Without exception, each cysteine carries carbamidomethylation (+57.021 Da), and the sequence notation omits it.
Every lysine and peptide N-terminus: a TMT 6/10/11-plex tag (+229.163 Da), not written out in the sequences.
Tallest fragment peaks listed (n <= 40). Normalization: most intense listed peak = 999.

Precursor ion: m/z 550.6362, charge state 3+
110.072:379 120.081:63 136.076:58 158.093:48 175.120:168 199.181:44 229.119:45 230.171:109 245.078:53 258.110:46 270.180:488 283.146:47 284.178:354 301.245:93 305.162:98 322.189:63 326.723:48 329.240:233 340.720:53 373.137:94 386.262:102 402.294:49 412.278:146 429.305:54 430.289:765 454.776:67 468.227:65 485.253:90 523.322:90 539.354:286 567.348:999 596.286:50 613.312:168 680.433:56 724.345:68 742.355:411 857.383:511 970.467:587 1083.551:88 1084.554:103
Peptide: VTHILDEQYFR
Reliability: 99%
Other contenders: none
Chemical formula: C73[13C]4H117N18[15N]O21; Calculated mass: 1648.8776 Da; Explained intensity: 88%; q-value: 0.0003; Protein match: Putative pyruvate, phosphate dikinase regulatory protein (Dhaf_4252, B8FUI8); Position in protein: 112-122; Peptide ends: one end was not made by the enzyme; Stretches of unproven order: none
Assigned peaks: b3 = 567.35; b2 = 430.29; y7 = 970.47; y6 = 857.38; y5 = 742.36; immonium H = 110.07; b3^2 = 284.18; a3 = 539.35; b1 = 329.24; y4 = 613.31; y1 = 175.12; b2-H2O = 412.28; cleaved tag = 230.17; y8 13C = 1084.55; y2-NH3 = 305.16; DEQ internal = 373.14; a1 = 301.25; y3 = 485.25; y8 = 1083.55; y5-H2O = 724.35; b6^2 = 454.78; y3-NH3 = 468.23; immonium F = 120.08; y2 = 322.19; immonium Y = 136.08; b4 = 680.43; DE internal = 245.08; b4^2 = 340.72; y4-NH3 = 596.29; a2 = 402.29; y1-NH3 = 158.09; EQ internal = 258.11; LD internal = 229.12

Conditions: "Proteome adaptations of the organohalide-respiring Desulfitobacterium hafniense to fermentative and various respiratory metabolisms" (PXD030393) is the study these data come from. Organism of origin: Desulfitobacterium hafniense DCB-2. Experimental condition: strain: DCB-2; material: cells; extract: OFF-Gel peptide fraction; fraction: 05. The peptides come from proteins digested with trypsin. The instrument was Orbitrap Fusion Lumos, and the fragmentation method was HCD.